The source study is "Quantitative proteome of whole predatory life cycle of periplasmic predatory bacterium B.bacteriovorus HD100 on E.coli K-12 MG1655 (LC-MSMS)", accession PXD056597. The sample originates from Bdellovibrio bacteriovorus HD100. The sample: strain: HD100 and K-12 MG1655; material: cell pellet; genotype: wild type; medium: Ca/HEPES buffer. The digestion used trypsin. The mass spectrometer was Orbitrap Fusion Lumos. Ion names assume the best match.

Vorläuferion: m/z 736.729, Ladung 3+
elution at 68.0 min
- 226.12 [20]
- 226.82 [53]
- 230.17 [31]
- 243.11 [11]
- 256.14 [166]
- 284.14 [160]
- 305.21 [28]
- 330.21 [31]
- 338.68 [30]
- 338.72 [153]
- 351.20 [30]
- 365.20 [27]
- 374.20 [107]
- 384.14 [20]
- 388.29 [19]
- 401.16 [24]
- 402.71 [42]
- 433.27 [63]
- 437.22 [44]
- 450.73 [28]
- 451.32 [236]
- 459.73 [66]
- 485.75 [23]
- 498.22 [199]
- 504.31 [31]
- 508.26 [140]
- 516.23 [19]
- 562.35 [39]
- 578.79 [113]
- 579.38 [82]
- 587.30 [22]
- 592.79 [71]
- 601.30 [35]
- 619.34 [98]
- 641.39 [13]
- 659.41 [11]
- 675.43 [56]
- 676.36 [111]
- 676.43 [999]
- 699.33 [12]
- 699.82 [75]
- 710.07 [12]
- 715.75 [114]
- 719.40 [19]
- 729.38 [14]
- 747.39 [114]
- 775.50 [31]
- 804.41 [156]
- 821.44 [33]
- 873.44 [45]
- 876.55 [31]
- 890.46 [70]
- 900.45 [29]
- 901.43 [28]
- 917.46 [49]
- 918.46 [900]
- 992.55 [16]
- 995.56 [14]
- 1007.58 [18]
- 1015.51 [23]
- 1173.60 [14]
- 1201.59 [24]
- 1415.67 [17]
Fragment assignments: internal PQ at 226.12; internal AGN at 243.11; internal PW-28 at 256.14; internal PW at 284.14; cleaved tag at 305.21; y3-17^2+ at 330.21; y3^2+ at 338.72; b1 at 433.27; y1 at 451.32; b2 at 504.31; internal PWMT at 516.23; y2-17 at 562.35; y2 at 579.38; b3 at 619.34; y3-17 at 659.41; b4 at 676.36; y3 at 676.43; a5 at 719.40; b5-18 at 729.38; b5 at 747.39; y4 at 775.50; b6 at 804.41; y5 at 876.55; a7 at 890.46; b7-18 at 900.45; b7-17 at 901.43; b7 at 918.46; y6 at 1007.58; b8 at 1015.51; a9 at 1173.60; b9 at 1201.59; b11-18 at 1415.67
ID: [TMTpro]-QADGAGNPWMTVPQK[TMTpro]
Conf.: secure, 99%
PTMs: a TMTpro tag on the N-terminus and a TMTpro tag on K15; Theoretical neutral mass: 2207.1654 Da; Protein: 30S ribosomal protein S1 (B9G79_12765, A0A1Z3NA98); Species: Bdellovibrio bacteriovorus